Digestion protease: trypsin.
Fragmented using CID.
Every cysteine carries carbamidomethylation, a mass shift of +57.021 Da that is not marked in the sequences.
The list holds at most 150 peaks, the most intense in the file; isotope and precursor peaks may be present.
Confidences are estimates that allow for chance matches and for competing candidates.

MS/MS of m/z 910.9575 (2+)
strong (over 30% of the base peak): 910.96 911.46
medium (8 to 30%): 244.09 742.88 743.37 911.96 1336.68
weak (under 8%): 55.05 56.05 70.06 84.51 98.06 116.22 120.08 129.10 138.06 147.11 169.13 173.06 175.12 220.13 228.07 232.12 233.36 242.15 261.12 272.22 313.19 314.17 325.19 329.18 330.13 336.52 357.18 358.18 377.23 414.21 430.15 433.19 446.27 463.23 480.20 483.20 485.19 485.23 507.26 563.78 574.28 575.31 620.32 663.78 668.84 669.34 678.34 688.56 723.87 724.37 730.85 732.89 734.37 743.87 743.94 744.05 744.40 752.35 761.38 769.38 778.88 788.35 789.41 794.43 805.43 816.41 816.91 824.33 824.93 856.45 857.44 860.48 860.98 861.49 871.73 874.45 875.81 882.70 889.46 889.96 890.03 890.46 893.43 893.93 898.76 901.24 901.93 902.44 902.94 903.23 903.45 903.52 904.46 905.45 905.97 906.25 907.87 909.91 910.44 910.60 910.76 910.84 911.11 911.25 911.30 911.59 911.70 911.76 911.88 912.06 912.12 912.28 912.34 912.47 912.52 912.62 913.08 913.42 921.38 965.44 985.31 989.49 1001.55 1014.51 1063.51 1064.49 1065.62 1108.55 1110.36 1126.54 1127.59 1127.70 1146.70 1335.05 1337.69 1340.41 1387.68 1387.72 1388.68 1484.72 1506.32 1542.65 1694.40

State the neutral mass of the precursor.
Computed: 1819.900 Da. Method: (m/z − 1.00728) × 2.

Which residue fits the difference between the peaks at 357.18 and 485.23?
The match is glutamine (Q): gap 128.05, residue mass 128.06.

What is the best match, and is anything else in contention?
[Carbamyl]-EALQPIHDLADEAISR
How sure: 0.90

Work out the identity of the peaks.
y1 at 175.12; y4 at 446.27; y5 at 575.31; y7 at 761.38; y8 at 874.45; y9 at 989.49; y10 at 1126.54; y10^2 at 563.78; y11^2 at 620.32; y12 at 1336.68; y12^2 at 668.84; y13^2 at 732.89; y14^2 at 789.41; y15^2 at 824.93; b1 at 173.06; b2 at 244.09; b3 at 357.18; b4 at 485.23; y7-H2O at 743.37; y8-H2O at 856.45; y8-NH3 at 857.44; y10-H2O at 1108.55; y13-H2O^2 at 723.87; y15-NH3^2 at 816.41; b6-NH3 at 678.34; a3 at 329.18; precursor-NH3^2 at 902.44; precursor^2 at 910.96; Imm-P at 70.06; b3 M+1 at 358.18; y12^2 M+1 at 669.34; y13-H2O^2 M+1 at 724.37; y15-NH3^2 M+1 at 816.91; precursor-NH3^2 M+1 at 902.94; y12 M+1 at 1337.69

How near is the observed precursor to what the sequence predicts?
Using the theoretical m/z of 910.9605, one obtains an error of -3.3 ppm.